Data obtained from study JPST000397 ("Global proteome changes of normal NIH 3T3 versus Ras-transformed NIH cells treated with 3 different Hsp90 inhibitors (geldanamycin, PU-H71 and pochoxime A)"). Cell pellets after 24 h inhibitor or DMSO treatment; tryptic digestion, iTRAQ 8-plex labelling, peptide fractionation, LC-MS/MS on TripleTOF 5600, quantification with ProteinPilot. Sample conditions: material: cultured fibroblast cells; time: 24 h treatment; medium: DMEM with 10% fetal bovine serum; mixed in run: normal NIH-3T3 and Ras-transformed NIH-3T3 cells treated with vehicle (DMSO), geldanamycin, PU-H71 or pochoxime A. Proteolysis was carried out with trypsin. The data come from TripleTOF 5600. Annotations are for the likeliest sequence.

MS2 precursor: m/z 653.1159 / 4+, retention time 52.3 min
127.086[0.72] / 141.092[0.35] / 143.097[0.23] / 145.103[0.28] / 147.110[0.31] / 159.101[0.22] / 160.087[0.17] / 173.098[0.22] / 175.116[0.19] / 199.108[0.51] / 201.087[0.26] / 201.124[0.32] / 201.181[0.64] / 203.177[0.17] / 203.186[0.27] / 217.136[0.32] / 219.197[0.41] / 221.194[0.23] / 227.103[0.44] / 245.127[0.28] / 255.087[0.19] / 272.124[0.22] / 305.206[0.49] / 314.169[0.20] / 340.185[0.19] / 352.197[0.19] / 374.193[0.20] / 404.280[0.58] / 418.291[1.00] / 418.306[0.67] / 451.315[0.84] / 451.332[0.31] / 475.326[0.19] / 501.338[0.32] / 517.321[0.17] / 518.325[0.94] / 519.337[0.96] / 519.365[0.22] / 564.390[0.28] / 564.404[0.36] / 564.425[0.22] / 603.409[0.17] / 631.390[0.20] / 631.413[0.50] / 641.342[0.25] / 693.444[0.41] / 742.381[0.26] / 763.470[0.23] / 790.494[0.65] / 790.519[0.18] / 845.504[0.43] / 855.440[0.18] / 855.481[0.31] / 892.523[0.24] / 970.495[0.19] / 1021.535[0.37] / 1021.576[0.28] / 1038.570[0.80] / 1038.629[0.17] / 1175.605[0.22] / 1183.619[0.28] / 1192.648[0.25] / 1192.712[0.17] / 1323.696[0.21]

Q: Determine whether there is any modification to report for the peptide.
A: Yes. Present: an iTRAQ 8-plex tag on the N-terminus.

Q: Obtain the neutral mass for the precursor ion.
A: Evaluating 4 × (m/z − 1.00728) gives 2608.434 Da.

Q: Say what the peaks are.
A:
- 175.116: y1
- 641.342: y5
- 742.381: y6
- 855.481: y7
- 970.495: y8
- 1183.619: y10
- 404.280: b1
- 518.325: b2
- 631.413: b3
- 845.504: b5
- 245.127: y2-NH3
- 603.409: a3

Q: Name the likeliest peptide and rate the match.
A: (+304.21)-VNIVDLQQVINVDLTHIESR
Conf.: firm

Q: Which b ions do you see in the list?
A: b1, b2, b3 and b5.

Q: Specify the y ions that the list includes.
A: y1, y5, y6, y7, y8 and y10.